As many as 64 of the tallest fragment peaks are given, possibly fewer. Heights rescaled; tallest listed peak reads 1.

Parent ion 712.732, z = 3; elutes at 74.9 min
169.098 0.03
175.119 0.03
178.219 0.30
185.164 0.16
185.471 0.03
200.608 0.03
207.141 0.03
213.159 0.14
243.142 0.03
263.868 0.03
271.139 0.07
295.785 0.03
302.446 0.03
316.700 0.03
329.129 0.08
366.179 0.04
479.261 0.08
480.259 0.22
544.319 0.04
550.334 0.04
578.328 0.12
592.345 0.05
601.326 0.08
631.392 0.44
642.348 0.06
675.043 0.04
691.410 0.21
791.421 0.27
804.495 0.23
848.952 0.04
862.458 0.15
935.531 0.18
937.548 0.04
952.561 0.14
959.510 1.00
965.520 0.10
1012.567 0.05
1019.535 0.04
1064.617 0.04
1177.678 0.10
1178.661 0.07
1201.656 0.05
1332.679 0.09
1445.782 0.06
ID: IVVEHIIMK[+114.0429]PAC[+57.0215]PLFVR [0.99]
Mods: a diglycine remnant of ubiquitin on K9 and carbamidomethylation on C12
Calculated mass: 2135.1748 Da
Share of listed intensity explained: 73%
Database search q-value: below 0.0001
Source protein: Transmembrane protein 33 (TMEM33, P57088)
Position in protein: 213-229
Taxon: Homo sapiens
Precursor neutral mass: 2135.174 Da
Residues whose order the peaks leave open: I1-V2, V3-H5, P13-V16
Annotated peaks: 169.098 internal-PA, 175.119 y1, 185.164 a2, 213.159 b2, 329.129 internal-PAC[+57.0215], 479.261 internal-VEHI, 480.259 y8^2, 550.334 a5, 578.328 b5, 601.326 y9^2, 631.392 y5, 691.410 b6, 791.421 y6, 804.495 b7, 862.458 y7, 935.531 b8, 959.510 y8, 1177.678 b9, 1201.656 y9, 1332.679 y10, 1445.782 y11

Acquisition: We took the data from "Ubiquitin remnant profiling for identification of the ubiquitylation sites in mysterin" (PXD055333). organism=Homo sapiens. Conditions of this sample: strain: HEK293T; material: cells; genotype: mysterin RZ finger mutant (H4509A) overexpression; extract: K-ε-GG ubiquitin remnant peptide enrichment. The proteins had been digested by trypsin. Spectra were recorded on Orbitrap Fusion Lumos using HCD fragmentation.